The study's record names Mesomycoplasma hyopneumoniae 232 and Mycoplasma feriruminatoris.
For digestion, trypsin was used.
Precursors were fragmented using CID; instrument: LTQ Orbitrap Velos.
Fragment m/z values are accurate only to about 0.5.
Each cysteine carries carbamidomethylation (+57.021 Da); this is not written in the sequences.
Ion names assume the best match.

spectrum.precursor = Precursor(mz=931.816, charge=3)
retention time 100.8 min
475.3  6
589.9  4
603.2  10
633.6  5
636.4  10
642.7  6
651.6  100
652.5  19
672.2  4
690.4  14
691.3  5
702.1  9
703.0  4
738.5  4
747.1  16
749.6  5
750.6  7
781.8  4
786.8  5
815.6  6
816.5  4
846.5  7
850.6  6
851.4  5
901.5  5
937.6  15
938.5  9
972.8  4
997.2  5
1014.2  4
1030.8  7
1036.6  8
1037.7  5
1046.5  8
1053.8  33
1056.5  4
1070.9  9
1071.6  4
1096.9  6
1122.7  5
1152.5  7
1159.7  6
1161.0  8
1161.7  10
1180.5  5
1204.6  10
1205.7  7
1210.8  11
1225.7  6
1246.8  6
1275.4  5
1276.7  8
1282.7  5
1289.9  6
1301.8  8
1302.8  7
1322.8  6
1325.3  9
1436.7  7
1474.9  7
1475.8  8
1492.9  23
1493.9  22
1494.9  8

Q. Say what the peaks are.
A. 603.2 [y11^2] | 636.4 [y5] | 651.6 [y12^2] | 702.1 [y13^2] | 747.1 [b14^2] | 749.6 [y6] | 815.6 [b8] | 850.6 [y7] | 937.6 [y8] | 938.5 [y8 13C] | 1036.6 [y9] | 1037.7 [y9 13C] | 1096.9 [y20^2] | 1159.7 [b11-H2O] | 1161.0 [y21^2] | 1204.6 [y11] | 1205.7 [y11 13C] | 1276.7 [b12] | 1301.8 [y12] | 1302.8 [y12 13C] | 1475.8 [b14-NH3] | 1492.9 [b14] | 1493.9 [b14 13C]

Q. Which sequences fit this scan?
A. VIGFGQNVTNFVDTPPAVSTINFEAR [almost certain, 99%]

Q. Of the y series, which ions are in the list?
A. y5, y6, y7, y8, y9, y11, y12, y13, y20 and y21.